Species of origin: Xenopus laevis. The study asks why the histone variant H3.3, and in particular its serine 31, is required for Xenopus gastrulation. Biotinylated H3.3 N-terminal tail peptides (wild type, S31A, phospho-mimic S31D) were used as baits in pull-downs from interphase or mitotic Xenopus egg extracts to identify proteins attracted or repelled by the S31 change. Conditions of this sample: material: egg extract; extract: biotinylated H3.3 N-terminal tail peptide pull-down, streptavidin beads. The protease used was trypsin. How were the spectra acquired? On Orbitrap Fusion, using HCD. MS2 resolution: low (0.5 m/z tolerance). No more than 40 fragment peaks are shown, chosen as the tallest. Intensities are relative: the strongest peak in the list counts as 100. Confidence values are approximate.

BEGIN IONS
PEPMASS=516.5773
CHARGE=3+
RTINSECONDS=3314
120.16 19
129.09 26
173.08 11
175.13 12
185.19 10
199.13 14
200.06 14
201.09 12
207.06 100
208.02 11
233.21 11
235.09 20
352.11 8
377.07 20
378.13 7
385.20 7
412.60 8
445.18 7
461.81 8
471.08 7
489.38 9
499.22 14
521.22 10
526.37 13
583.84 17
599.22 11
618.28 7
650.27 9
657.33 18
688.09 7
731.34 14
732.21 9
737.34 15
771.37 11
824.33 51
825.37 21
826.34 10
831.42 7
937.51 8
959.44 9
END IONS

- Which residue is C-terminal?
  Arginine, R.

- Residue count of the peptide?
  13 residues.

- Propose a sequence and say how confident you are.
  * SFFDNISSEMKSR	firm, 99%

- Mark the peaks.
  imm F 120.16
y1 175.13
a2 207.06
b2 235.09
y7(2+) 412.60
y4 521.22
y9(2+) 526.37
y10(2+) 583.84
y5 650.27
y11(2+) 657.33
y12(2+) 731.34
y6 737.34
y7 824.33
y7 M+1 825.37
y8 937.51

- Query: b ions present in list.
  b2.

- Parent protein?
  Protein LSM14 homolog B-A (lsm14b-a, Q68FI1), residues 356 to 368 (other genes whose proteins hold it: 4).

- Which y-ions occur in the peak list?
  y1, y4, y5, y6, y7, y8, y9, y10, y11 and y12.